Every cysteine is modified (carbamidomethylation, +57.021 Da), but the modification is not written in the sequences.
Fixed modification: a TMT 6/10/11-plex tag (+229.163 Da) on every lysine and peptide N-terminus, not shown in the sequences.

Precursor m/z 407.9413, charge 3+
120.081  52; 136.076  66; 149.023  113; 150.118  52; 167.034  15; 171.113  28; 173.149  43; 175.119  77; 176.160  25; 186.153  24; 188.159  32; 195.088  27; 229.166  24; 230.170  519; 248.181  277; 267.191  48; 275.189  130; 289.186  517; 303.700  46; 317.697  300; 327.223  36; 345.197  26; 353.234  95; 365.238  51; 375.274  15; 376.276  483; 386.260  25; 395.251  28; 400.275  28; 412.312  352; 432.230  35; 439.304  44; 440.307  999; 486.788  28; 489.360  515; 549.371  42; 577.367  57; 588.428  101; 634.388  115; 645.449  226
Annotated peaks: HG internal at 195.088 | tag ion at 230.170 | b3(2+) at 289.186 | b4(2+) at 317.697 | b1 at 327.223 | y1 at 376.276 | a2 at 412.312 | b2 at 440.307 | y2 at 489.360 | a3 at 549.371 | b3 at 577.367 | y3 at 588.428 | b4 at 634.388 | y4 at 645.449
Top hit: PLHGVLK
Confidence: 90%
Mods: only the fixed ones; Theoretical neutral mass: 1220.8011 Da; Bonds covered: 6 of 6; Measured neutral mass: 1220.802 Da; Stretches of unproven order: none

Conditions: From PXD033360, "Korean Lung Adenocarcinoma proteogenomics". The analysed material came from Homo sapiens. Conditions of this sample: material: lung tissue; clinical group: never-smoker lung adenocarcinoma without EGFR or ALK alteration; extract: tryptic peptides, high-pH reversed-phase fraction, global proteome; fraction: 1. Digestion was done with trypsin. Mass spectrometer Q Exactive, fragmentation HCD.